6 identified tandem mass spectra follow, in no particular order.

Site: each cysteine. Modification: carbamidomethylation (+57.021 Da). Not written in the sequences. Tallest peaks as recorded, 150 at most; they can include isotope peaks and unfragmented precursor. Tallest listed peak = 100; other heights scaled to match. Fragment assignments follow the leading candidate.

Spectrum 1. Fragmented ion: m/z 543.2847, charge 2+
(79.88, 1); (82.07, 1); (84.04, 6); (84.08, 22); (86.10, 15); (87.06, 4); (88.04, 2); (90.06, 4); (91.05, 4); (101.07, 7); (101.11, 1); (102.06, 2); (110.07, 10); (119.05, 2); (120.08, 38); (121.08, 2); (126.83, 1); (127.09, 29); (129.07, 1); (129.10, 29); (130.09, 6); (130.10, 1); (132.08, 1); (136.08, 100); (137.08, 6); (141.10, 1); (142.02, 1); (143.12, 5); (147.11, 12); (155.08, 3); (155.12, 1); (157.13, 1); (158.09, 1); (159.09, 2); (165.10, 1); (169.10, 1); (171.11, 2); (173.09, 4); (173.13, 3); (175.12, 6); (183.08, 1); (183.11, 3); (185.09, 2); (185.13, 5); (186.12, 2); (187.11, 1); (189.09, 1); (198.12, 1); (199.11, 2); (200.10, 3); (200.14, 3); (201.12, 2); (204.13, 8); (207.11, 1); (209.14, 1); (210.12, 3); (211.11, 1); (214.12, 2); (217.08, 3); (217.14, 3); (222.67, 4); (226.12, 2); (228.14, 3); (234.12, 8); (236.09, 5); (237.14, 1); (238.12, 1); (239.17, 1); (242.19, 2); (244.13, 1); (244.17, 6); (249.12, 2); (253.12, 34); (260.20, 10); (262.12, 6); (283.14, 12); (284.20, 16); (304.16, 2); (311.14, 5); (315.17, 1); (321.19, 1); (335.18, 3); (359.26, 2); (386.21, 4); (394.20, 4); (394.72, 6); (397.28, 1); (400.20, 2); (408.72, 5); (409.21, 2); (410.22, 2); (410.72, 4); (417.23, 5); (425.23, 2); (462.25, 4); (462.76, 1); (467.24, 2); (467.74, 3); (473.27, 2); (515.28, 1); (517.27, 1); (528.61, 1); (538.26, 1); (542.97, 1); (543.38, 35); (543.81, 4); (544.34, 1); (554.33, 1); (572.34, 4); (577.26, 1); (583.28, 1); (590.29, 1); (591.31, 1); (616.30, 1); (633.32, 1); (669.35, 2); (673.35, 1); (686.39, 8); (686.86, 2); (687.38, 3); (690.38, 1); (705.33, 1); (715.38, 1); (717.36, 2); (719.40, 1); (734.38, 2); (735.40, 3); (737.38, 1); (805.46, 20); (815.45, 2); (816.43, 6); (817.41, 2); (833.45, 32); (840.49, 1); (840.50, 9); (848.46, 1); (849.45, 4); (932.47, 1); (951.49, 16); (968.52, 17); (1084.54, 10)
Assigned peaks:
imm. K-NH3 84.08
imm. N 87.06
imm. D 88.04
y(1) 90.06
a(1) 101.11
imm. F 120.08
imm. F isotope 121.08
imm. Y 136.08
imm. Y isotope 137.08
b(4)-H2O^2 228.14
b(4)^2 237.14
y(2) 253.12
internal-TVN 315.17
b(6)-NH3^2 335.18
b(7)-NH3^2 408.72
b(7)^2 417.23
b(4) 473.27
b(5)-H2O 554.33
b(5) 572.34
b(6)-NH3 669.35
b(6) 686.39
a(7) 805.46
b(7)-H2O 815.45
b(7)-NH3 816.43
b(7) 833.45
Shortlist:
1. KKDTVNFYA (prob. 95%)
From protein: 26S proteasome regulatory subunit 6A (BJF96_g5145, A0A2J8E0X6)
Taxon: Verticillium dahliae

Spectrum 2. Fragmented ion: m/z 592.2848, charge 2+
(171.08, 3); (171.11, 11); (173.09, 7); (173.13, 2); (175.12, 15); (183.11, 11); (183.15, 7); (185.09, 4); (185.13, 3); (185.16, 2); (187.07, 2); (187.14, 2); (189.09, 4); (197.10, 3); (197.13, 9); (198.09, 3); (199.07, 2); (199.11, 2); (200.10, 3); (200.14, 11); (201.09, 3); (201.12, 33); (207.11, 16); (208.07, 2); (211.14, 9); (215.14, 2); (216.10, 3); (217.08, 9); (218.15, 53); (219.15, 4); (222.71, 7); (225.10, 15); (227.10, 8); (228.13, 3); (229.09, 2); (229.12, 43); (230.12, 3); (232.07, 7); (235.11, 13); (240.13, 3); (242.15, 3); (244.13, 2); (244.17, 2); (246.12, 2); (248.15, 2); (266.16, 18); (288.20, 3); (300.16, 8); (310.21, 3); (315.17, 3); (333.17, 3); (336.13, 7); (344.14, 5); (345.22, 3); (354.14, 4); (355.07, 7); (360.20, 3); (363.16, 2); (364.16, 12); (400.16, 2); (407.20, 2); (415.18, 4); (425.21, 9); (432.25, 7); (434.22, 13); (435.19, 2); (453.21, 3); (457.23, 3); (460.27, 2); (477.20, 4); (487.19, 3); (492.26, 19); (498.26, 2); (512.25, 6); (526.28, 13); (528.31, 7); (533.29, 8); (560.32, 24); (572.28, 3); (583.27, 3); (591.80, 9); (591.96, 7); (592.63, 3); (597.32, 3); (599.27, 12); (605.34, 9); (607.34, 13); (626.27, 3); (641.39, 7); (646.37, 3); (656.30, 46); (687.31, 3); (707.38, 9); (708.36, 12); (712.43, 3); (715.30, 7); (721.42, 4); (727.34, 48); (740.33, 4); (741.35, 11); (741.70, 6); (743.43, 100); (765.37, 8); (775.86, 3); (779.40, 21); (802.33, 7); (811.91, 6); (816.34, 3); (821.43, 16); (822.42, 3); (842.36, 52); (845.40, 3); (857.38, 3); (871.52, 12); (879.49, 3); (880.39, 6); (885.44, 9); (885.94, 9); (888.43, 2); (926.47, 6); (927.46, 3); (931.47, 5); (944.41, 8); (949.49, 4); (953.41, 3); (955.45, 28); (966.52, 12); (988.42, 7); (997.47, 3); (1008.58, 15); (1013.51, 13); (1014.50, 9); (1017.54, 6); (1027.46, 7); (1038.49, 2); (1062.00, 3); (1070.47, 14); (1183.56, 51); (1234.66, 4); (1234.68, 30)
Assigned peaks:
y(1) 175.12
internal-AGS-H2O 198.09
a(2) 201.12
internal-AGS 216.10
b(2) 229.12
internal-LDA 300.16
internal-DLD 344.14
y(3)-H2O 407.20
internal-DLDA 415.18
y(3) 425.21
b(4) 457.23
y(4) 512.25
precursor-H2O^2 583.27
y(5) 599.27
y(6) 656.30
y(7) 727.34
y(8) 842.36
y(9) 955.45
y(10) 1070.47
precursor 1183.56
Shortlist:
1. LDLDAGSSYSR (prob. 99%)

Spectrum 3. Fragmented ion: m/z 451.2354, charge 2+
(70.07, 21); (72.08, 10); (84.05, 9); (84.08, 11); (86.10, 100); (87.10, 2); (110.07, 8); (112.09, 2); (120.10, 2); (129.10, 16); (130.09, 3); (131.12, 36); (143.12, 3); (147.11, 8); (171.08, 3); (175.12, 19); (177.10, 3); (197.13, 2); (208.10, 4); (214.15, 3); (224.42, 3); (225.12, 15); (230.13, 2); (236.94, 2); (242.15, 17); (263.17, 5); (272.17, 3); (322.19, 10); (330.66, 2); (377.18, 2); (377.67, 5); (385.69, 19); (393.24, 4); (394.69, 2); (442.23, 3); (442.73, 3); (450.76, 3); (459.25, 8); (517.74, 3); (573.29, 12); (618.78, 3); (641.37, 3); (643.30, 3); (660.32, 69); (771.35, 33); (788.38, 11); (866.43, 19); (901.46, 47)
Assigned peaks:
imm. Q-NH3 84.05
imm. L/I 86.10
imm. L/I isotope 87.10
imm. H 110.07
imm. R-NH3 112.09
y(1) 175.12
a(2) 214.15
b(2)-NH3 225.12
b(2) 242.15
y(2) 322.19
y(5)^2 330.66
y(6)-H2O^2 385.69
y(6)^2 394.69
precursor-H2O^2 442.23
y(3) 459.25
y(4) 573.29
y(5)-NH3 643.30
y(5) 660.32
y(6)-NH3 771.35
y(6) 788.38
precursor 901.46
Shortlist:
1. LQSNHFR (prob. 99%)
From protein: 60S ribosomal protein L13 (BJF96_g9689, A0A2J8E699)
Taxon: Verticillium dahliae

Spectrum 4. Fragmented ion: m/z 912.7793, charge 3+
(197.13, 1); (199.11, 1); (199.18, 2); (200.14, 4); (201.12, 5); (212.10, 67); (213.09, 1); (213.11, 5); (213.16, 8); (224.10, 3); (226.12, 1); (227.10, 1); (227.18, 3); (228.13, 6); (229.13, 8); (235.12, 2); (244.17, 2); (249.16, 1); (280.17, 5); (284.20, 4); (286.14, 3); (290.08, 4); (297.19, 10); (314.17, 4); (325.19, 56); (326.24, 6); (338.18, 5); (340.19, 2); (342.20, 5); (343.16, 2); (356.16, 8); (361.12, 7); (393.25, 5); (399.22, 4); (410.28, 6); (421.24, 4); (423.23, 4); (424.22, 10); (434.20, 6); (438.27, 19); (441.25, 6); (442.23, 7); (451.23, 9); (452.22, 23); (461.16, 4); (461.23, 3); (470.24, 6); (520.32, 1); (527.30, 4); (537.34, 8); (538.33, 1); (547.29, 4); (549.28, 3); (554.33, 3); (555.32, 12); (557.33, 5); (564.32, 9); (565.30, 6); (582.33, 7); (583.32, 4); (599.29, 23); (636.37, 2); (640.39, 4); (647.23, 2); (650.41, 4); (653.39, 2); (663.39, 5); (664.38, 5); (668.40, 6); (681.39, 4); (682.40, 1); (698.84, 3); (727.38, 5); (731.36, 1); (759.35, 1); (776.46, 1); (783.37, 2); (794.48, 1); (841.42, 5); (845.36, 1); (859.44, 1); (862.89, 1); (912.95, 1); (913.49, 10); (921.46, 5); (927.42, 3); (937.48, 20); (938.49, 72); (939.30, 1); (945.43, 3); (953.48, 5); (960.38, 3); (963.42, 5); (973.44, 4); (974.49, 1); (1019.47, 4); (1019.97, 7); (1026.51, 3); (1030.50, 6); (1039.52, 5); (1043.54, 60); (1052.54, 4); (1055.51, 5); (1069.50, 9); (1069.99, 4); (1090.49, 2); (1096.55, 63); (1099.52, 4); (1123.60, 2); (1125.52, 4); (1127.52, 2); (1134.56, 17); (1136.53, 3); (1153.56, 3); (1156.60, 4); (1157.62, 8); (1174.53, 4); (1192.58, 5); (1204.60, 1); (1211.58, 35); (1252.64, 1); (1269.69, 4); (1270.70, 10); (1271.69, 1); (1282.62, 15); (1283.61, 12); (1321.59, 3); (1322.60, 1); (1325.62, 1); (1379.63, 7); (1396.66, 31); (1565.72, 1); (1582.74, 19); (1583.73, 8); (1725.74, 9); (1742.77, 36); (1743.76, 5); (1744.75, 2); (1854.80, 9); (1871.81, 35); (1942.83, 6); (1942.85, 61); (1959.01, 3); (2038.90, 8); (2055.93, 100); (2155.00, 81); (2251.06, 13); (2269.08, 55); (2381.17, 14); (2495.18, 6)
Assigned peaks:
internal-TP 199.11
internal-IL-CO 199.18
internal-NI-CO 200.14
internal-PN 212.10
internal-PN isotope 213.11
internal-LV 213.16
b(3)-H2O 224.10
internal-IL 227.18
internal-NI 228.13
internal-VLA 284.20
internal-EC 290.08
internal-LAE 314.17
internal-PNI 325.19
internal-ILV 326.24
y(2) 338.18
b(4) 356.16
internal-AEC 361.12
internal-PNIL 438.27
internal-TPNK 441.25
b(5)-H2O 451.23
y(3) 452.22
internal-CWN 461.16
y(7)-NH3^2 461.23
a(6) 554.33
b(6)-H2O 564.32
b(6)-NH3 565.30
b(6) 582.33
y(4) 599.29
a(7) 653.39
b(7)-H2O 663.39
b(7) 681.39
y(12)^2 698.84
y(5) 727.38
b(8)-H2O 776.46
y(13)-NH3^2 783.37
b(8) 794.48
y(6) 841.42
y(14)-H2O^2 862.89
y(7)-NH3 921.46
y(7) 938.49
y(16)-NH3^2 963.42
y(17)-H2O^2 1019.47
y(17)-NH3^2 1019.97
y(8) 1039.52
y(18)-NH3^2 1069.50
y(9) 1096.55
y(10) 1211.58
y(11) 1282.62
y(12)-NH3 1379.63
y(12) 1396.66
y(13)-NH3 1565.72
y(13) 1582.74
y(13) isotope 1583.73
y(14)-NH3 1725.74
y(14) 1742.77
y(14) isotope 1743.76
y(15)-NH3 1854.80
y(15) 1871.81
y(16) 1942.85
y(17)-NH3 2038.90
y(17) 2055.93
y(18) 2155.00
y(19)-NH3 2251.06
y(20) 2381.17
Shortlist:
1. GSPNILVLAECWNADGTPNKFNYR (prob. 99%)

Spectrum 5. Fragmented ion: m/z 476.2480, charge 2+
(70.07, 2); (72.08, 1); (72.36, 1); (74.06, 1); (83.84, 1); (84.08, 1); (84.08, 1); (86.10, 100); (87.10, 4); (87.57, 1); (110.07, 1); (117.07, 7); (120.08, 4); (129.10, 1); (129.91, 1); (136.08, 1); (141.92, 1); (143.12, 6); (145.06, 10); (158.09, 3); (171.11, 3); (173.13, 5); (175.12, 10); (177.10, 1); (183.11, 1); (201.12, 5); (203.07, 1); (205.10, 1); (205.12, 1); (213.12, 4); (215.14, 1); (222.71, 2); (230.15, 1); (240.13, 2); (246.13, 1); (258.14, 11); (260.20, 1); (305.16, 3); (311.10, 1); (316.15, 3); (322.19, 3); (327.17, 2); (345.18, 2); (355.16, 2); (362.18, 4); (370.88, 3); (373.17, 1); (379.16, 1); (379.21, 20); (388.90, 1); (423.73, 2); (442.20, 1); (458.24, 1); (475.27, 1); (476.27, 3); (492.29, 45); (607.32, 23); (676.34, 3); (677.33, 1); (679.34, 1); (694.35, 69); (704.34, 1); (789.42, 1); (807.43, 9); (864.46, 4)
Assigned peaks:
imm. L/I 86.10
imm. L/I isotope 87.10
a(2) 117.07
imm. F 120.08
internal-GL-CO 143.12
b(2) 145.06
y(1)-NH3 158.09
internal-GL 171.11
internal-LS-CO 173.13
y(1) 175.12
internal-GF-CO 177.10
internal-LS-H2O 183.11
internal-LS 201.12
internal-SD 203.07
internal-GF 205.10
a(3) 230.15
b(3)-H2O 240.13
b(3) 258.14
y(2)-NH3 305.16
internal-LSD 316.15
y(2) 322.19
b(4)-H2O 327.17
b(4) 345.18
y(3)-NH3 362.18
internal-GLSD 373.17
y(3) 379.21
y(8)-H2O^2 423.73
b(5)-H2O 442.20
y(4) 492.29
y(5) 607.32
y(6)-H2O 676.34
y(6)-NH3 677.33
y(6) 694.35
y(7)-H2O 789.42
y(7) 807.43
y(8) 864.46
Shortlist:
1. SGLSDLGFR (prob. 99%)

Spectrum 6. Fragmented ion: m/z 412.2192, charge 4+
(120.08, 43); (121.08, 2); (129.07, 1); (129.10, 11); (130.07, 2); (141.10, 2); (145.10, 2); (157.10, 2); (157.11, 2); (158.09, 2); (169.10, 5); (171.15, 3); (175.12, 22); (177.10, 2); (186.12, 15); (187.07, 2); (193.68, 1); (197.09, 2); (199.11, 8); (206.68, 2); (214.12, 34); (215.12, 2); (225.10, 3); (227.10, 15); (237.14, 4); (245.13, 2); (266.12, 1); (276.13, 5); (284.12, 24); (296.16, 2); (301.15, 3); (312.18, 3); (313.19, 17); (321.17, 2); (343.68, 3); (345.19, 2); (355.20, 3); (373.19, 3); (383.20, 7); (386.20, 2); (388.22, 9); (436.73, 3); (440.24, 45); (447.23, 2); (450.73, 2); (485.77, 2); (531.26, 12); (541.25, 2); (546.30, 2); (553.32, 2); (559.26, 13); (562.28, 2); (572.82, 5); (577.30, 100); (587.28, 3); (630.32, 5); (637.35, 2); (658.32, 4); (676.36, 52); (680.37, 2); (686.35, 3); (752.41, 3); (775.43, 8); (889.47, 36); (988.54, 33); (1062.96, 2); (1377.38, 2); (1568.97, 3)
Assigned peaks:
imm. F 120.08
imm. F isotope 121.08
b(2) 129.07
internal-GV-CO 129.10
internal-GV 157.10
y(1)-NH3 158.09
y(1) 175.12
internal-VN-CO 186.12
internal-EG 187.07
internal-PE-CO 199.11
internal-VN 214.12
internal-VN isotope 215.12
internal-PE 227.10
internal-VH 237.14
internal-FP 245.13
b(3) 276.13
internal-PEG 284.12
y(2) 312.18
internal-VVN 313.19
a(4) 345.19
b(4) 373.19
internal-PEGV 383.20
y(7)^2 388.22
y(8)-NH3^2 436.73
y(4) 440.24
a(6) 531.26
b(6)-H2O 541.25
b(6) 559.26
y(11)^2 572.82
y(5) 577.30
y(12)^2 637.35
b(7) 658.32
y(6) 676.36
y(7) 775.43
y(8) 889.47
y(9) 988.54
Shortlist:
1. AGFPEGVVNVVHGAHR (prob. 99%)

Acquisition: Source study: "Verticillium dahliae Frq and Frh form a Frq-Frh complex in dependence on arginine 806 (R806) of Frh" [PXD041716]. The sample was obtained from Verticillium dahliae JR2. The study tests whether the clock proteins Frq and Frh of the plant pathogenic fungus Verticillium dahliae form a complex, and whether this depends on arginine 806 of Frh. GFP pull-downs from strains expressing Frh-GFP or Frh(R806H)-GFP were compared with a wild-type control carrying free GFP, in three biological replicates. The enzyme used for digestion was trypsin. For these measurements the instrument was Q Exactive HF. Charge deconvolution was applied to those fragments whose charge was readable.